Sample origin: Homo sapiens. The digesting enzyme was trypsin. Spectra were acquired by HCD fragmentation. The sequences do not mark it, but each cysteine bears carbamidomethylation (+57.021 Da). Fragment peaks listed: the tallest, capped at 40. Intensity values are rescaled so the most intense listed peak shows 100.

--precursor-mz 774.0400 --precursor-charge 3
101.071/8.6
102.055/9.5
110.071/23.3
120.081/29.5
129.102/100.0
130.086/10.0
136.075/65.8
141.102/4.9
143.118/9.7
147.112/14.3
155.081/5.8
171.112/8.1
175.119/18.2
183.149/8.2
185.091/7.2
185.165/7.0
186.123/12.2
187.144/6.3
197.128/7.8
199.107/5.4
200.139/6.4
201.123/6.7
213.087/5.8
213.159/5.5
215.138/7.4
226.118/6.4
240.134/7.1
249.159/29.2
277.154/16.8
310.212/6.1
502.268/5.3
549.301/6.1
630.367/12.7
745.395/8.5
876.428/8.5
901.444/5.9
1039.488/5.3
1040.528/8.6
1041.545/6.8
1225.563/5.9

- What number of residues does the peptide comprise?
  Residues: 19.

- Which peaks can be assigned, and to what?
  - 136.08: immonium Y
- 249.16: a2
- 175.12: y1
- 277.15: b2
- 630.37: y5
- 102.06: immonium E
- 876.43: y7
- 745.40: y6
- 1225.56: y10
- 502.27: y4
- 1039.49: y8

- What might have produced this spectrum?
  IYLEGKIDYGEYMDKNNVR
Chance of being right: 90%

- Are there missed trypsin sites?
  2: after K6 and K15.